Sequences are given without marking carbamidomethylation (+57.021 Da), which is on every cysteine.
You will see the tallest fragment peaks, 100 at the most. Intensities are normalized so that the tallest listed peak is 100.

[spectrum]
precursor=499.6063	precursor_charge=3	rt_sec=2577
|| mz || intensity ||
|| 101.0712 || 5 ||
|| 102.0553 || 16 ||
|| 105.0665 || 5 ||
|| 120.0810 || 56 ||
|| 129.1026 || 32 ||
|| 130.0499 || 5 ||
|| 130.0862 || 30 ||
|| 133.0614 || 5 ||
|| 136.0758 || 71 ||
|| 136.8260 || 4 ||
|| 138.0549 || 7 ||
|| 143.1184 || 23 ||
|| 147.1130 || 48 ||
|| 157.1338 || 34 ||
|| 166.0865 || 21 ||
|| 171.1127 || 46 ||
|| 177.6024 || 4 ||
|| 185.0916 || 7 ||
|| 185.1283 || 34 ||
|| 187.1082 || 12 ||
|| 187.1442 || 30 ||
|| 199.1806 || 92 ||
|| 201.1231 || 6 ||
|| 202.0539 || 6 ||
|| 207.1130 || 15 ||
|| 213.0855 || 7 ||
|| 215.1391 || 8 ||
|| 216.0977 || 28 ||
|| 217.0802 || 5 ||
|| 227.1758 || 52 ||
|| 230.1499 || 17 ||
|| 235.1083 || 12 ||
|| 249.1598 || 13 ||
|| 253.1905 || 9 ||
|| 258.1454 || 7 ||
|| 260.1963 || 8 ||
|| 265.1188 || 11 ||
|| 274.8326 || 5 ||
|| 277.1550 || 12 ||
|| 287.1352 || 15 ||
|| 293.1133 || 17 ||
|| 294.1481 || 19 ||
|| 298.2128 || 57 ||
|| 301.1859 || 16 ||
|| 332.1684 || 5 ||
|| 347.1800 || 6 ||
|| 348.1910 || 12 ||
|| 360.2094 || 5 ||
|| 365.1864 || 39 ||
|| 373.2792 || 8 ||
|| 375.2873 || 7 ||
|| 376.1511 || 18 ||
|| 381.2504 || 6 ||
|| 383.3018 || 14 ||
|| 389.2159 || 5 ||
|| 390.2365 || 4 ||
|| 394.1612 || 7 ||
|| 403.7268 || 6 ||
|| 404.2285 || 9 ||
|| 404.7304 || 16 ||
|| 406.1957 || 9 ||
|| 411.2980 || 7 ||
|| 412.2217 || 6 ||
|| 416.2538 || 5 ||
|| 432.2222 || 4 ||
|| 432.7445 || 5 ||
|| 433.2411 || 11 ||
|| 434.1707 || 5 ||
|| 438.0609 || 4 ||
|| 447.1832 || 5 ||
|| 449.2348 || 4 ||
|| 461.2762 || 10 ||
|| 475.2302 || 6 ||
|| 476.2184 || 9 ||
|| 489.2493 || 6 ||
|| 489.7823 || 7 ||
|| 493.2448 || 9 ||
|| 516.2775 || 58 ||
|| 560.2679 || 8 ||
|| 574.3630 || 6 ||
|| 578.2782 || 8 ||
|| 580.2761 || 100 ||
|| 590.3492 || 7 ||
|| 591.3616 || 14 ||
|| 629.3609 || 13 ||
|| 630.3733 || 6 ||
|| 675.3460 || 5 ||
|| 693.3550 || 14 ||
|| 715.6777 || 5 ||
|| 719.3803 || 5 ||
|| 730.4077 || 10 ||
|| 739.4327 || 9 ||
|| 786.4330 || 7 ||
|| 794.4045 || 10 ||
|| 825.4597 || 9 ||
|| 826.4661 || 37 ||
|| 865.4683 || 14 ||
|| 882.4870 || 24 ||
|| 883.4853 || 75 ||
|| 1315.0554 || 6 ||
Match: LLALYETISQAM[Oxidation]K (confidence 0.99)
Modified residues: oxidation on M12; Elemental formula: C67H113N15O21S; Monoisotopic mass: 1495.7956 Da; Matched intensity: 51%; Bonds covered: 11 of 12; Observed mass: 1495.797 Da
Explained peaks: [(101.0712, "imm Q"), (102.0553, "imm E"), (129.1026, "y1-18"), (130.0862, "y1-17"), (136.0758, "imm Y"), (147.1130, "y1"), (199.1806, "a2"), (227.1758, "b2"), (230.1499, "y2-64"), (287.1352, "int. SQA"), (294.1481, "y2"), (298.2128, "b3"), (301.1859, "y3-64"), (347.1800, "y6^2"), (348.1910, "int. ALY"), (365.1864, "y3"), (376.1511, "int. YET-18"), (383.3018, "a4"), (394.1612, "int. YET"), (406.1957, "int. LYE"), (411.2980, "b4"), (434.1707, "int. SQAM[Oxidation]"), (461.2762, "int. LALY"), (475.2302, "y4-18"), (476.2184, "y4-17"), (493.2448, "y4"), (516.2775, "y5-64"), (574.3630, "b5"), (580.2761, "y5"), (629.3609, "y6-64"), (675.3460, "y6-18"), (693.3550, "y6"), (730.4077, "y7-64"), (786.4330, "b7-18"), (794.4045, "y7")]

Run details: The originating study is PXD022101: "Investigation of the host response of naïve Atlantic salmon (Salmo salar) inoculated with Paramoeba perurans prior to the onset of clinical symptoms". Sample species: Salmo salar. The sample: material: blood serum. The sample was digested using trypsin. Acquisition details: instrument Q Exactive, fragmentation HCD.